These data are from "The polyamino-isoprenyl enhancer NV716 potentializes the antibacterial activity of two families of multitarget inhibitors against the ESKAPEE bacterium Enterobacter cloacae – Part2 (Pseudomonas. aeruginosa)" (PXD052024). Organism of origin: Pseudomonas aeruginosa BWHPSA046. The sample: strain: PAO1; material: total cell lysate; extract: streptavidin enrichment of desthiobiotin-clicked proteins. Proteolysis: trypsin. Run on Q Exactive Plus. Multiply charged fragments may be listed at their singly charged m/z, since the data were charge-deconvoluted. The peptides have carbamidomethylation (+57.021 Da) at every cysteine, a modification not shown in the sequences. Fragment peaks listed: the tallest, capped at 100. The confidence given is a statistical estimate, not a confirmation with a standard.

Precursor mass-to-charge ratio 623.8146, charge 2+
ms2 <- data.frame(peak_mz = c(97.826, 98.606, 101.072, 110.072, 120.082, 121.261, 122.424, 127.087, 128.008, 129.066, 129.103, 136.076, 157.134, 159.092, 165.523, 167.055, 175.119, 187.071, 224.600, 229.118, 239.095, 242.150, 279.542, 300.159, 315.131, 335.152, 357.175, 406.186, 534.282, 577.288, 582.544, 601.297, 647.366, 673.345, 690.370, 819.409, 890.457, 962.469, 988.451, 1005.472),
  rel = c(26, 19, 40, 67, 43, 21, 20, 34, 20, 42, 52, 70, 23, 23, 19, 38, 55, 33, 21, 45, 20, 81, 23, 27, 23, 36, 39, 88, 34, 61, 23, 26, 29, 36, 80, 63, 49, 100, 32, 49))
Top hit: GALDAELK[Carbamyl]ACR
Estimated confidence: 90%
Modified residues: carbamylation on K8
Calculated monoisotopic mass: 1245.6136 Da
Mass error: +0.9 ppm
Bonds covered: 9 of 10
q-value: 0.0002
Observed mass: 1245.615 Da
Order not fixed by the main ion series: G1-A2
Ions assigned:
mz,ion
175.119,y1
335.152,y2
406.186,y3
577.288,y4
690.370,y5
819.409,y6
890.457,y7
1005.472,y8
129.066,b2
242.150,b3
357.175,b4
673.345,y5-NH3
988.451,y8-NH3
101.072,a2
187.071,int DA
229.118,int LD